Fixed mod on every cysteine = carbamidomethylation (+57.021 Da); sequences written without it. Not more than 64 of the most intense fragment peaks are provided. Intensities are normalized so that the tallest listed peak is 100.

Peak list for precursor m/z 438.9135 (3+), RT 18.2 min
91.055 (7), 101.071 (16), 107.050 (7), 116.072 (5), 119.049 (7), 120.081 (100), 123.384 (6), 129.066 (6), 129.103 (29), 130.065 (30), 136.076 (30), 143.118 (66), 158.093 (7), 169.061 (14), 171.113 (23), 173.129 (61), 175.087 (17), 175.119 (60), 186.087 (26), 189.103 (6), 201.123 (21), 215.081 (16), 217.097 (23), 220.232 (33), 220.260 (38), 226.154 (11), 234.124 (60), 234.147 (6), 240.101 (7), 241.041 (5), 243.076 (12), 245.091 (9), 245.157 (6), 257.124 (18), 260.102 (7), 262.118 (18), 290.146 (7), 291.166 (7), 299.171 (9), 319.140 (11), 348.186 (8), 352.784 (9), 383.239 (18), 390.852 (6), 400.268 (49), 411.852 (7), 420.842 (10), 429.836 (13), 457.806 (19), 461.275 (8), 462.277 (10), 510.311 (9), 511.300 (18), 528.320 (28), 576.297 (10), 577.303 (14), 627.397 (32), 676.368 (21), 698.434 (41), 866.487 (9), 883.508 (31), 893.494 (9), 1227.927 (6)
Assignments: y1 +R = 175.119, y3 +PK = 400.268, y4 +Q = 528.320, y5 +V = 627.397, y6 +A = 698.434, y8 +GQ = 883.508, b2 +NF = 262.118, b3 +G = 319.140, y1-NH3 = 158.093, y3-NH3 = 383.239, y4-NH3 = 511.300, y8-NH3 = 866.487, b2-NH3 = 245.091, a2 = 234.124, int. GQA = 257.124, int. IGQ = 299.171, immonium Q = 101.071, immonium F = 120.081
Plausible peptides:
1. NFGIGQAVQPKR	near certain
PTMs: none; Formula: C58H95N19O16; Calculated mass: 1313.7204 Da; Error: -1.3 ppm; Bonds covered: 8 of 11; Order taken from the database: N1-F2, G5-Q6, P10-K11

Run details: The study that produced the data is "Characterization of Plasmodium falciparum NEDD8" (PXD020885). The sample under study is from Saccharomyces cerevisiae. Anti-HA immunoprecipitation from yeast lysates; eluates run briefly into a 12% SDS-PAGE gel, single band excised, reduced, alkylated and trypsin digested in-gel, C18 ZipTip desalted; LC-MS/MS on a Q Exactive HF with HCD fragmentation. The peptides come from proteins digested with trypsin. Instrument: Q Exactive HF; fragmentation: HCD.